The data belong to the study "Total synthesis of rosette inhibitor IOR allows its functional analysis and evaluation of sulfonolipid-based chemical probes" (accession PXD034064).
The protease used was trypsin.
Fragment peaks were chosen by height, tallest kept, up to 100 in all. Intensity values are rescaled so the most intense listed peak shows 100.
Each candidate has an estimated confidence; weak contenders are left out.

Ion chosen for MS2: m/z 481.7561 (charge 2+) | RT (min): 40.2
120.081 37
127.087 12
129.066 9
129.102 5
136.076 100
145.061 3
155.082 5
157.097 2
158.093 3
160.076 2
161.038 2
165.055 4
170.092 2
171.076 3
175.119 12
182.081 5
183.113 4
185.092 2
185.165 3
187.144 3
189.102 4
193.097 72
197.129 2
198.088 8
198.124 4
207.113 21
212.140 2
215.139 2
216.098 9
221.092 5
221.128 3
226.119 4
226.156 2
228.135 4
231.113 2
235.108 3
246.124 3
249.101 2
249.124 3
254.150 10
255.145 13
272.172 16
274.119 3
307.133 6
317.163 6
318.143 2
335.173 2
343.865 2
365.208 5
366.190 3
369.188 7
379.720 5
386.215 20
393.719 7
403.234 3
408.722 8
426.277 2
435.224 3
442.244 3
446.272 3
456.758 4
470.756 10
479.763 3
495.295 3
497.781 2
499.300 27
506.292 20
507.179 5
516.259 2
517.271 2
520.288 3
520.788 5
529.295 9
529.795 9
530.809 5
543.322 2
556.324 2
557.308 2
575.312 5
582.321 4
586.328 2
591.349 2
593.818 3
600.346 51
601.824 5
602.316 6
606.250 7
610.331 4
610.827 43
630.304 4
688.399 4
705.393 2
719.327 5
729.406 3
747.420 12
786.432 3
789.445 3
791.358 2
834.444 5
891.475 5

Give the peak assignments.
175.12 y1
272.17 y2
386.22 y3
499.30 y4
600.35 y5
747.42 y6
834.44 y7
891.48 y8
129.07 b2
216.10 b3
158.09 y1-NH3
255.15 y2-NH3
369.19 y3-NH3
729.41 y6-H2O
365.21 y6-H2O++
408.72 y7-H2O++
198.09 b3-H2O
120.08 imm F

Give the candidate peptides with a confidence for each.
AGSFTINPR
Chance of being right: 0.99

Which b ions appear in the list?
b2 and b3.

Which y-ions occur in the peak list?
y1, y2, y3, y4, y5, y6, y7 and y8.

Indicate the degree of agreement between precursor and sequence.
A theoretical m/z of 481.7563 puts the error at -0.5 ppm.